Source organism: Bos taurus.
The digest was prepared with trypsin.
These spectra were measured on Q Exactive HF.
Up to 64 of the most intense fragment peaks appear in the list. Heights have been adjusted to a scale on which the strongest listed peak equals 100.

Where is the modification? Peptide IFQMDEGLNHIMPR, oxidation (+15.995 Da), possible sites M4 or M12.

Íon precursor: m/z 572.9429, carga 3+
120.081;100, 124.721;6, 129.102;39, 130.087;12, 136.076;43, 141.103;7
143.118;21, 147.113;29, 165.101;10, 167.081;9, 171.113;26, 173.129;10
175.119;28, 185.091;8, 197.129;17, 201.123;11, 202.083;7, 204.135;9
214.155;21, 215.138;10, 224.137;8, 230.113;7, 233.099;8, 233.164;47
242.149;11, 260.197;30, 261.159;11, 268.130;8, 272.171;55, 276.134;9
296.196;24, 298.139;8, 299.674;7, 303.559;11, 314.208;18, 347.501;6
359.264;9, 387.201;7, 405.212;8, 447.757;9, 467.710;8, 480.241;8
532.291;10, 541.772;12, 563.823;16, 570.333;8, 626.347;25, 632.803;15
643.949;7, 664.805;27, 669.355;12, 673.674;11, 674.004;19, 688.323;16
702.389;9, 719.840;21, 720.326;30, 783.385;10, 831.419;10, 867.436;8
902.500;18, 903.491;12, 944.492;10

Localized to M12: IFQMDEGLNHIM[Oxidation]PR. The ion evidence from y9++ at 541.772, y5+ at 669.355 and y6+ at 783.385 matches a modified M12 and not a modification on M4.

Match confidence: secure, 99%
Ions assigned: 120.081 [imm(F)], 175.119 [y1+], 233.164 [a2+], 261.159 [b2+], 272.171 [y2+], 532.291 [y4+], 541.772 [y9++], 632.803 [y11-CH4SO++], 664.805 [y11++], 669.355 [y5+], 719.840 [y12-H2O++], 720.326 [y12-NH3++], 783.385 [y6+]